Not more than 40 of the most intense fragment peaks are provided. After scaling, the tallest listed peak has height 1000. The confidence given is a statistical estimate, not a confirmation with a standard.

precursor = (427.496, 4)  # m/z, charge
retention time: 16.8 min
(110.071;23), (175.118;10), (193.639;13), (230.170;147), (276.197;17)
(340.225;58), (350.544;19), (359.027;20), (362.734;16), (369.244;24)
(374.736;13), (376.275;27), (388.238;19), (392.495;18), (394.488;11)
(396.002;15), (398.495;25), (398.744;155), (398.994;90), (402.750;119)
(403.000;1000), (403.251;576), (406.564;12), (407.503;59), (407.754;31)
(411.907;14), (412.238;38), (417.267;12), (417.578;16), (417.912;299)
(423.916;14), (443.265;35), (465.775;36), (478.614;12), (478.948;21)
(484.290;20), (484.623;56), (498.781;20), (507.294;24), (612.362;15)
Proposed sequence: [TMT6plex]-RPIQHS[Phospho]FRK[TMT6plex] (secure, 99%)
Modified residues: a TMT 6/10/11-plex tag on the N-terminus, phosphorylation on S6 and a TMT 6/10/11-plex tag on K9
Formula: C68[13C]8H126N21[15N]2O19P
Intensity explained: 63%
Backbone bonds with an ion: 4 of 8
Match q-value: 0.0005
Source protein: Inter-alpha-trypsin inhibitor heavy chain H3b isoform X1 (itih3b.1, A0AC58GR26)
Protein positions: 640-648
Protein's organism: Danio rerio
Precursor neutral mass: 1705.955 Da
Order not shown by the fragments: P2-Q4, H5-S6, F7-R8
Identified fragments:
110.071 immonium H
193.639 b1^2
230.170 tag ion
340.225 y3^2
362.734 b4^2
374.736 y4-H3PO4^2
376.275 y1
403.000 p-H3PO4^4
403.251 p-H3PO4^4 13C
443.265 y5-H3PO4^2
465.775 b6-H3PO4^2
507.294 y6-H3PO4^2
612.362 y8-H3PO4^2

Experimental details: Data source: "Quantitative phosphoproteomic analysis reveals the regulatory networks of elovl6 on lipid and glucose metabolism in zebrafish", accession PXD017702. The biological source of the sample is Danio rerio. Conditions of this sample: material: liver; extract: IMAC phosphopeptide enrichment; tmt mix: wild type and elovl6 knockout livers. Cleavage enzyme: trypsin. The mass spectrometer used was Q Exactive Plus, with HCD as the fragmentation method.